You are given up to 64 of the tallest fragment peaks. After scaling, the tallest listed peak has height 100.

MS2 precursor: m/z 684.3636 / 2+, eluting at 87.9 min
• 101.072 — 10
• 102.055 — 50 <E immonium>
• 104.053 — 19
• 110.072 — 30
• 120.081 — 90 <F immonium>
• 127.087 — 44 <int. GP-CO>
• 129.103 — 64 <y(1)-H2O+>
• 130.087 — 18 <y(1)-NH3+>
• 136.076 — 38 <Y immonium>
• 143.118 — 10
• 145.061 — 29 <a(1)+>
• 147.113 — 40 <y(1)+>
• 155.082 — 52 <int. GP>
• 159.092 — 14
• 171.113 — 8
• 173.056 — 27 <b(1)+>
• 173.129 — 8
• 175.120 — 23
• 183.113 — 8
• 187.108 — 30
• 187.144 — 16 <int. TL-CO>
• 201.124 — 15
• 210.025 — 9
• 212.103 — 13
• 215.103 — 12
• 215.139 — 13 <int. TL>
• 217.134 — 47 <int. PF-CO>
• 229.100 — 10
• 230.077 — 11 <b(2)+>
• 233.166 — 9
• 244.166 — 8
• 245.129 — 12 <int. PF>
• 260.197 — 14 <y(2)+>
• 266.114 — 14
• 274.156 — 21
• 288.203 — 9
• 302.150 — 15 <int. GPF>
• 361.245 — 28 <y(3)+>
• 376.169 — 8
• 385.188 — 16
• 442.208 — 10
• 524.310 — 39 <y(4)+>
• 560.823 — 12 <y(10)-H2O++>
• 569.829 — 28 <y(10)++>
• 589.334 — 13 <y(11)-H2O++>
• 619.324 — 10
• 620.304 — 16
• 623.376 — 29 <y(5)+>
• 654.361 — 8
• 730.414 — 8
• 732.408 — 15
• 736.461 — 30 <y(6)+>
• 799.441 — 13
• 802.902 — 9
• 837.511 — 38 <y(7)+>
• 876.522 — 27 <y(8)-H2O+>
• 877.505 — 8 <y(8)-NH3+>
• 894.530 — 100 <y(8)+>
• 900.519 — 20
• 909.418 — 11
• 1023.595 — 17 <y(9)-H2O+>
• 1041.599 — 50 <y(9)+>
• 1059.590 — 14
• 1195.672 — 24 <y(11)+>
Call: [Carbamyl]-EGPFGTLVYTIK [99%]
Formula: C64H98N14O19 | Matched intensity: 70% | Protein match: Metalloproteinase inhibitor 3 (TIMP3, P35625) | Protein positions: 54-65 | Protein's organism: Homo sapiens | Stretches of unproven order: none

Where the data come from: Origin (species): Homo sapiens. Recorded for this sample: material: lung tissue; clinical group: adjacent non-malignant lung tissue; method: nanoLC-MS/MS, Q Exactive Plus, data-dependent, label-free. Protein cleavage by trypsin. Tandem mass spectra were obtained by HCD.